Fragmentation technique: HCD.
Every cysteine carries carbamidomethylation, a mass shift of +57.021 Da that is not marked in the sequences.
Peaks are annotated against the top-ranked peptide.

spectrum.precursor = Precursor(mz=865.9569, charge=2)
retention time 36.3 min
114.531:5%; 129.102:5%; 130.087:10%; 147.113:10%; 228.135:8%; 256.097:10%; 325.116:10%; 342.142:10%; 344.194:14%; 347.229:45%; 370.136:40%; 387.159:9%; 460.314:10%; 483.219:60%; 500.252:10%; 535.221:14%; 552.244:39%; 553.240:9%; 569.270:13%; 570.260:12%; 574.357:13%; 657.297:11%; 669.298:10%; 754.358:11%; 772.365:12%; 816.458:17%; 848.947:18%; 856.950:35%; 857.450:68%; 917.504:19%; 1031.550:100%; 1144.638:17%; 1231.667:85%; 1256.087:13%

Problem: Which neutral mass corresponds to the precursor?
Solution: The neutral mass is 1729.899 Da, from (m/z − 1.00728) × 2.

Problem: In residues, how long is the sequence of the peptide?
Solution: 16 residues long.

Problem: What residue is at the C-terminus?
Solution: Lysine, K.

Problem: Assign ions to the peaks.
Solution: 129.10: y1-18; 130.09: y1-17; 147.11: y1; 228.14: int NL; 347.23: y3; 370.14: b4-17; 387.16: b4; 460.31: y4; 483.22: b5-17; 500.25: b5; 569.27: b6-18; 574.36: y5; 816.46: y7; 856.95: prec-18^2; 857.45: prec-17^2; 917.50: y8; 1031.55: y9; 1144.64: y10; 1231.67: y11

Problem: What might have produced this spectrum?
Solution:
1) QGSNLSINTNQNISIK (confidence 0.99)

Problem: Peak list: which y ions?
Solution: y1, y3, y4, y5, y7, y8, y9, y10 and y11.

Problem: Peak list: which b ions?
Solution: b4 and b5.

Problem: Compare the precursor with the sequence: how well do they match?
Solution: That is an error of +1.9 ppm, since the calculated m/z is 865.9552.